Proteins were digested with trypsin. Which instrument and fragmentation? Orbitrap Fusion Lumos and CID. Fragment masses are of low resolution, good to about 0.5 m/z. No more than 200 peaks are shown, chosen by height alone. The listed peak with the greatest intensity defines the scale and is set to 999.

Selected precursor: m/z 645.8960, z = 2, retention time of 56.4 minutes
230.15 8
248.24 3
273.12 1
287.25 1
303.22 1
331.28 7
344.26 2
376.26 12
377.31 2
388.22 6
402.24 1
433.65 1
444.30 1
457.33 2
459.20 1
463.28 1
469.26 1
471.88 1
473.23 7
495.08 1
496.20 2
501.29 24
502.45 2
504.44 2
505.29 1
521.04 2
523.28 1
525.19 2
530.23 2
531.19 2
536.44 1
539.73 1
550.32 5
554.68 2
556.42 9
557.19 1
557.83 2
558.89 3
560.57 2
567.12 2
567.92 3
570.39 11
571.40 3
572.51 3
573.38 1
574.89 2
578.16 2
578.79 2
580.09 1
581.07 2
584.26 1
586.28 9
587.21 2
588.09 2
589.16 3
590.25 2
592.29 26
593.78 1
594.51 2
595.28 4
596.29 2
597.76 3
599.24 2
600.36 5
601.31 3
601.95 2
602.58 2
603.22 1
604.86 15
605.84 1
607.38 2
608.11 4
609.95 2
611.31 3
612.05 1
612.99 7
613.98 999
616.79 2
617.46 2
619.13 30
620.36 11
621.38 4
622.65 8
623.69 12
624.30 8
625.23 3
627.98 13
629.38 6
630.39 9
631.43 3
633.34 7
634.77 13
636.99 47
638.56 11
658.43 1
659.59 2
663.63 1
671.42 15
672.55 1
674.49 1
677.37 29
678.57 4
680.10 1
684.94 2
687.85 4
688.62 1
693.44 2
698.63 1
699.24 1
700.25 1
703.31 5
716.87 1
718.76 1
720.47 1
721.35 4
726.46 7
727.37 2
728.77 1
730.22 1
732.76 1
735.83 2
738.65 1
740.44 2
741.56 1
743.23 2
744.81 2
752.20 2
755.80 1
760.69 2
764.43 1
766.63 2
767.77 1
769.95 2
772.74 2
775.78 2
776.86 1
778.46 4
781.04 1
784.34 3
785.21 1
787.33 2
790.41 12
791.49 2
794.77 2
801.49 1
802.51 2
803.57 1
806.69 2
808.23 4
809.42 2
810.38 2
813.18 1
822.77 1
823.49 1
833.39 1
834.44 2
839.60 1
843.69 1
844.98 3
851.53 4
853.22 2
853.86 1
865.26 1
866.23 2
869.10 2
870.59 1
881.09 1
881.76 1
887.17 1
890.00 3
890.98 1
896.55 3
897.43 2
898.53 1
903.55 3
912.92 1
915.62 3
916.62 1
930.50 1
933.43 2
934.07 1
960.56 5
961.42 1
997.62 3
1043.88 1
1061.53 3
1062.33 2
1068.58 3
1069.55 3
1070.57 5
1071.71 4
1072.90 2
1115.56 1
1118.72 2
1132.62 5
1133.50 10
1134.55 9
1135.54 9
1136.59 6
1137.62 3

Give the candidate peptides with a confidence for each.
- (tmt)-TGLIGPM(ox)K(tmt)	90%
- (tmt)-TGLIGP(ox)MK(tmt)	5%
Positional isomers that this scan does not fully resolve.

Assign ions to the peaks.
y4+ at 677.37, b3+ at 501.29, parent-H2O++ at 636.99, b3+ iso1 at 502.45

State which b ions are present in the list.
b3.